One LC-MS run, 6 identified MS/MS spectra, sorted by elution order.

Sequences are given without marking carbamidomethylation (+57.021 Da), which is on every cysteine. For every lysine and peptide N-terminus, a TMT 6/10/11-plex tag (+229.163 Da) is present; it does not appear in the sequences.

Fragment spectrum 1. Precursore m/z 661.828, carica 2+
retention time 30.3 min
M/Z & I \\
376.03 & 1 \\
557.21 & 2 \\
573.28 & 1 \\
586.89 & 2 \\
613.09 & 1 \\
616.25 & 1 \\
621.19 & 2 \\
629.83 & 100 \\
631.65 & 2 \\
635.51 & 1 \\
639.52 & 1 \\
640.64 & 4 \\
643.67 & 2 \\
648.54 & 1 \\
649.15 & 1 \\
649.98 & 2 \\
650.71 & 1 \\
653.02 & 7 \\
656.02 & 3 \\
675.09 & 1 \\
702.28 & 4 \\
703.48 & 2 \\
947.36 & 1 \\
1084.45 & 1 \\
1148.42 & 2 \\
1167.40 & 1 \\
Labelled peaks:
- 621.19: b3
- 653.02: precursor-H2O²⁺
- 702.28: y6
- 1148.42: b8
Top hit: M(ox)EDEAVLDR
How sure: 0.90
Theoretical neutral mass: 1321.6387 Da | Bonds covered: 2 of 8 | Neutral mass: 1321.641 Da

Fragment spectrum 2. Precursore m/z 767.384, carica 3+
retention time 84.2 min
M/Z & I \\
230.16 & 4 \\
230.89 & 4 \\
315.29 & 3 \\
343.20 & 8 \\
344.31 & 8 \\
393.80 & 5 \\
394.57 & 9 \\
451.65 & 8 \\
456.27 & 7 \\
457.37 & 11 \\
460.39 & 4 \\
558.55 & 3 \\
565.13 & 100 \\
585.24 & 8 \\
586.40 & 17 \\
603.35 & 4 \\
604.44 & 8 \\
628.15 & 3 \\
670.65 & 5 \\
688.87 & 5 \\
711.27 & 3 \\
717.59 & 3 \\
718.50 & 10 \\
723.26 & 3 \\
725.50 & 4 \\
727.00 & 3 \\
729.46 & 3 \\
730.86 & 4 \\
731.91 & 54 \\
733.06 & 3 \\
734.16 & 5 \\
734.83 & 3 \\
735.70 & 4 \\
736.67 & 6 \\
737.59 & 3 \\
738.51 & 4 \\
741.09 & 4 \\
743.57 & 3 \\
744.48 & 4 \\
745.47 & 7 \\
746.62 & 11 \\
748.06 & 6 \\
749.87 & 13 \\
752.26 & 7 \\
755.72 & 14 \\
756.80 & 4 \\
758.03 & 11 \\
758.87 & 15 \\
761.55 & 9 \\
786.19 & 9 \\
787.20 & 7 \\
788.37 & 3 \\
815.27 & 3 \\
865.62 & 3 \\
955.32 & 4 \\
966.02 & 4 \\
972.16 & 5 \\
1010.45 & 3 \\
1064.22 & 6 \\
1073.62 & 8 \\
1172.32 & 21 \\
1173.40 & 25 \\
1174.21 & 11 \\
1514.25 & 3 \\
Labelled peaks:
- 394.57: y6²⁺
- 451.65: y7²⁺
- 565.13: y9²⁺
- 586.40: b9²⁺ or y15³⁺
- 758.03: y13²⁺
- 761.55: precursor-H2O³⁺
- 786.19: b5
- 815.27: y14²⁺
- 1172.32: b9
Top hit: QGQQDALSDPEDVLDRER
How sure: 0.90
Theoretical neutral mass: 2299.1243 Da | Bonds covered: 5 of 17 | Neutral mass: 2299.130 Da

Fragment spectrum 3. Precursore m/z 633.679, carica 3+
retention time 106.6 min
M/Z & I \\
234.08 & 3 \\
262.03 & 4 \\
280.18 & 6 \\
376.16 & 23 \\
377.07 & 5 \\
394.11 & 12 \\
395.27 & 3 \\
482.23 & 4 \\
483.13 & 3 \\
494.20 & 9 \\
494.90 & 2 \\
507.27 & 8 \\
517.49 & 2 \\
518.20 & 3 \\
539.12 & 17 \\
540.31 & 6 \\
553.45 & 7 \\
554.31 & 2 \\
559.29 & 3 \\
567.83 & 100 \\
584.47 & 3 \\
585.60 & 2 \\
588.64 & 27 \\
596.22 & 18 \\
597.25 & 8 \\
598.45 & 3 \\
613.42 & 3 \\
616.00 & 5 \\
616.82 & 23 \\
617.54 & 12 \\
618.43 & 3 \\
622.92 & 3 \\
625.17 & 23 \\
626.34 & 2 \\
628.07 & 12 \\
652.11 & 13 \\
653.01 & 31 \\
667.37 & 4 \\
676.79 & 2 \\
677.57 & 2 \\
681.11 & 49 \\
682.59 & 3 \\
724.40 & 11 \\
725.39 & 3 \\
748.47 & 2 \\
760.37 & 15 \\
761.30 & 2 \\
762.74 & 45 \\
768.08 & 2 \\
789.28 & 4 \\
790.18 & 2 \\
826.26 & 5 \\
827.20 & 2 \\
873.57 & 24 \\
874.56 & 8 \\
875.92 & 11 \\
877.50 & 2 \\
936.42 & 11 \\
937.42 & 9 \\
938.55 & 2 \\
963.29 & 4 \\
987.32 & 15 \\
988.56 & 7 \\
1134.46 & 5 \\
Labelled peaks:
- 376.16: y1
- 377.07: y1 M+1
- 482.23: y8²⁺
- 518.20: a3
- 539.12: y2
- 540.31: y2 M+1
- 588.64: b10²⁺
- 596.22: y3
- 597.25: y3 M+1
- 616.82: b11²⁺
- 652.11: b12²⁺
- 667.37: y4
- 681.11: b13²⁺
- 724.40: y5
- 725.39: y5 M+1
- 762.74: b14²⁺
- 789.28: b6
- 790.18: b6 M+1
- 936.42: b7
Top hit: VCGGSVFPAAGAGYK
How sure: 0.90
Theoretical neutral mass: 1898.0126 Da | Bonds covered: 7 of 14 | Neutral mass: 1898.015 Da

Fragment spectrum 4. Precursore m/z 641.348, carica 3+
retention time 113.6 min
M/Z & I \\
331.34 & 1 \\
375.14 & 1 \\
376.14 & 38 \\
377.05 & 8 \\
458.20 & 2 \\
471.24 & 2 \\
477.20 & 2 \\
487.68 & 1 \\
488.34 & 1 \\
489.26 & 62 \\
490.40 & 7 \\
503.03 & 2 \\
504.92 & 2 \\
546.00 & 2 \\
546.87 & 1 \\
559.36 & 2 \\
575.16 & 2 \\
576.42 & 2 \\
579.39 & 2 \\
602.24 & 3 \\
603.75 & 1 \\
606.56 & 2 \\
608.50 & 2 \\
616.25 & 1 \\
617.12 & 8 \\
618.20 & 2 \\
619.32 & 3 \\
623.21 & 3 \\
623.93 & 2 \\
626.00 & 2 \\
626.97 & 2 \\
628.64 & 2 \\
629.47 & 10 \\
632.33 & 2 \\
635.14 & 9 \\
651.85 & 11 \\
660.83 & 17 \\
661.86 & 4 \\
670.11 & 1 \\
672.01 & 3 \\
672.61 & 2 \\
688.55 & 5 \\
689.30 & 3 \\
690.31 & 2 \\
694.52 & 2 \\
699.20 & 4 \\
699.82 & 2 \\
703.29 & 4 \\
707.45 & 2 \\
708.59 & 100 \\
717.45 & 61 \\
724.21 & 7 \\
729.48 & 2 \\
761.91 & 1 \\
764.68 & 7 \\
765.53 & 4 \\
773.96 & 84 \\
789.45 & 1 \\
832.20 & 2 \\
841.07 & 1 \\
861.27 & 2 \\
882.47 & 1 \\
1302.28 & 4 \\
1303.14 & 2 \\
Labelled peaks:
- 376.14: y1
- 377.05: y1 M+1
- 489.26: y2
- 490.40: y2 M+1
- 575.16: b3
- 602.24: y3
- 617.12: b9²⁺
- 635.14: precursor-H2O³⁺
- 651.85: b10-H2O²⁺
- 660.83: b10²⁺
- 703.29: b4
- 708.59: b11-H2O²⁺
- 717.45: b11²⁺
- 764.68: b12-H2O²⁺
- 773.96: b12²⁺
Top hit: TPFQENDGDSLLK
How sure: 0.99
Theoretical neutral mass: 1921.0199 Da | Bonds covered: 6 of 12 | Neutral mass: 1921.022 Da

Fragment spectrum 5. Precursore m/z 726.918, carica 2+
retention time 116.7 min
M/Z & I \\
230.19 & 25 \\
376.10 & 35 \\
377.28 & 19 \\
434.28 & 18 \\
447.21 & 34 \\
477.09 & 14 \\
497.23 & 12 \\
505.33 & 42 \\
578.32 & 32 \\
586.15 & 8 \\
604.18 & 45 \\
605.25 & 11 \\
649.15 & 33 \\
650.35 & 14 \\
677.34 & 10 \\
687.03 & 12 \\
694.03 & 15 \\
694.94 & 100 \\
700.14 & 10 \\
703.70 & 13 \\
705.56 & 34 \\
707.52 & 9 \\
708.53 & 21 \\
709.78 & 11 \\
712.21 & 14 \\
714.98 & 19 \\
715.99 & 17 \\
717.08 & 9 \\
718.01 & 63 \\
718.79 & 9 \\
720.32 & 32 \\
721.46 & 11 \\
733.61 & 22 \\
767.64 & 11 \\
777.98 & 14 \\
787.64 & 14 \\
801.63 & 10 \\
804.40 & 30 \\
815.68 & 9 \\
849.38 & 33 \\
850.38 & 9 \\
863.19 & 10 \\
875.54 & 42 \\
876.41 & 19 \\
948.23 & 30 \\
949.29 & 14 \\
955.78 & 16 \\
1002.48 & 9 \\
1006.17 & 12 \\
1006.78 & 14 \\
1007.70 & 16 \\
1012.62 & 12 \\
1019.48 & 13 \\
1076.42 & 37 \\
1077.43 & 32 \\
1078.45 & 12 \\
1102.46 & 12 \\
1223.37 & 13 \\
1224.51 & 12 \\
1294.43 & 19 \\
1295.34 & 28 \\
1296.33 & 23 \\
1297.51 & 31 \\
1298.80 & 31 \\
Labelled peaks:
- 376.10: y1
- 434.28: b2
- 447.21: y2
- 477.09: a3
- 505.33: b3
- 578.32: y3
- 586.15: b4-H2O
- 604.18: b4
- 605.25: b4 M+1
- 649.15: y4
- 650.35: y4 M+1
- 718.01: precursor-H2O²⁺
- 720.32: y5
- 721.46: y5 M+1
- 804.40: b6
- 849.38: y6
- 850.38: y6 M+1
- 875.54: b7
- 876.41: b7 M+1
- 948.23: y7
- 949.29: y7 M+1
- 1002.48: y8-NH3
- 1019.48: y8
- 1076.42: y9
Top hit: FGAVEAAMAK
How sure: 0.99
Theoretical neutral mass: 1451.8212 Da | Bonds covered: 9 of 9 | Neutral mass: 1451.821 Da

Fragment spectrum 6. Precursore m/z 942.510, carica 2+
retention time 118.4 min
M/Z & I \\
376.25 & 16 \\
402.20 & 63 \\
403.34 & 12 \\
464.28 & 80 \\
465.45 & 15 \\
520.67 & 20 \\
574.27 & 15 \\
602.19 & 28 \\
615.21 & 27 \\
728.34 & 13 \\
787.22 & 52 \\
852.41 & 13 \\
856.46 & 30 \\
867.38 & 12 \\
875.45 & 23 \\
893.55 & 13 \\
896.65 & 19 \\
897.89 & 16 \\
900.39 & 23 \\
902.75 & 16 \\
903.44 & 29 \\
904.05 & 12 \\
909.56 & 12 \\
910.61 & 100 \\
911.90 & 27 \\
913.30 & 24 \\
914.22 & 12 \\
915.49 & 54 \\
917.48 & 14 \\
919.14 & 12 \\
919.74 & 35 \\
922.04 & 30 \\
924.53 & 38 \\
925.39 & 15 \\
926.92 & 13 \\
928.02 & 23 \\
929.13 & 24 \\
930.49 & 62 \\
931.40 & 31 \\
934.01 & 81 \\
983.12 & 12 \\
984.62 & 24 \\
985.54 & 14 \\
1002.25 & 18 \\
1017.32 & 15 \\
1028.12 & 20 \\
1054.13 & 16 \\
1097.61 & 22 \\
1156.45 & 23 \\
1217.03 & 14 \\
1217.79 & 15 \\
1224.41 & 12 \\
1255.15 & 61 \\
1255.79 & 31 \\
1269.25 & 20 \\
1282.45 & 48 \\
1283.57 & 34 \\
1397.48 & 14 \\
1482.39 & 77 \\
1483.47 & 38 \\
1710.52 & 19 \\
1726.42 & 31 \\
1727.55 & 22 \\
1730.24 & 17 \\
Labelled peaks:
- 402.20: b2
- 403.34: b2 M+1
- 574.27: a4
- 602.19: b4
- 615.21: y5
- 728.34: y6
- 787.22: b6
- 856.46: y7
- 900.39: b7
- 984.62: y8
- 985.54: y8 M+1
- 1097.61: y9
- 1156.45: b9
- 1282.45: y11
- 1283.57: y11 M+1
- 1397.48: b11
- 1482.39: y13
- 1483.47: y13 M+1
Top hit: GDAEGQLQQLQQALR
How sure: 0.99
Theoretical neutral mass: 1883.0064 Da | Bonds covered: 8 of 14 | Neutral mass: 1883.005 Da

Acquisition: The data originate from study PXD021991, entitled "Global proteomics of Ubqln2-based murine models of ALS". The study's record names Homo sapiens and Mus musculus. Experimental condition: material: hippocampus; tmt channels: Ubqln2 knockout and wild type littermates mixed; method: TMT10-plex SPS-MS3, Orbitrap Fusion; fraction: 4. Cleavage enzyme: trypsin. Ions fragmented via CID. The fragment scans are low resolution (about ±0.5 m/z).